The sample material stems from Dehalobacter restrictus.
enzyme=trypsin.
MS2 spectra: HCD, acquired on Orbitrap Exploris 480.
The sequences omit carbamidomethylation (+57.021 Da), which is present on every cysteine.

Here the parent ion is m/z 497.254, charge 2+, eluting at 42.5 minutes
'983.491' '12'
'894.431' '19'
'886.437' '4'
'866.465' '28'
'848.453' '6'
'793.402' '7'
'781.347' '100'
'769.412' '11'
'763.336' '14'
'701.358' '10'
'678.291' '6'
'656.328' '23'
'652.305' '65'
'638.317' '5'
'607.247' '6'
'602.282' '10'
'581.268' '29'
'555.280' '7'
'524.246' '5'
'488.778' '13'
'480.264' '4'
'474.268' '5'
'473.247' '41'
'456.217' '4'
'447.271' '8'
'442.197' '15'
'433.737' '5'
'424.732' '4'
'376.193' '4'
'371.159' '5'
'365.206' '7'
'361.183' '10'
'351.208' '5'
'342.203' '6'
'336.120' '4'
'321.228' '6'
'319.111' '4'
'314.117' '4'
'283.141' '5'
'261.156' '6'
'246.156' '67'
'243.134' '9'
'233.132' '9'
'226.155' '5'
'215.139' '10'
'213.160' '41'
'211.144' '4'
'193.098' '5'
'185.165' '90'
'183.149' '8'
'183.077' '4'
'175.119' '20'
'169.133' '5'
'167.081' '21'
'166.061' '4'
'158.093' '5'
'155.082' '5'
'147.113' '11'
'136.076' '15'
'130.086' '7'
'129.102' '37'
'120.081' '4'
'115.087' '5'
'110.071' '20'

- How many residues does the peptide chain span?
  Residues: 9.

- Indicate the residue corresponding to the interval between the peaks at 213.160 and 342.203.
  The gap amounts to 129.043; the matching residue is glutamate (E) at residue mass 129.043.

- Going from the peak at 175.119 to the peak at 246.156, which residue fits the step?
  The distance between the peaks is 71.037, which fits the residue mass of alanine (A), 71.037.

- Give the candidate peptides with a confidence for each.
  VLEAGYDAR [0.99]

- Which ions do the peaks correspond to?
    175.119 y1 +R
  246.156 y2 +A
  361.183 y3 +D
  524.246 y4 +Y
  581.268 y5 +G
  652.305 y6 +A
  781.347 y7 +E
  894.431 y8 +L
  213.160 b2 +VL
  342.203 b3 +E
  158.093 y1-NH3
  763.336 y7-H2O
  185.165 a2
  215.139 LE-CO internal
  243.134 LE internal
  336.120 GYD internal
  136.076 imm(Y)

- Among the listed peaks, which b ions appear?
  b2 and b3.

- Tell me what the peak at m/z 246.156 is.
  The ion y2 gives the peak at m/z 246.156; it corresponds to the last 2 residues (AR), charge 1+.

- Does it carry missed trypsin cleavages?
  No.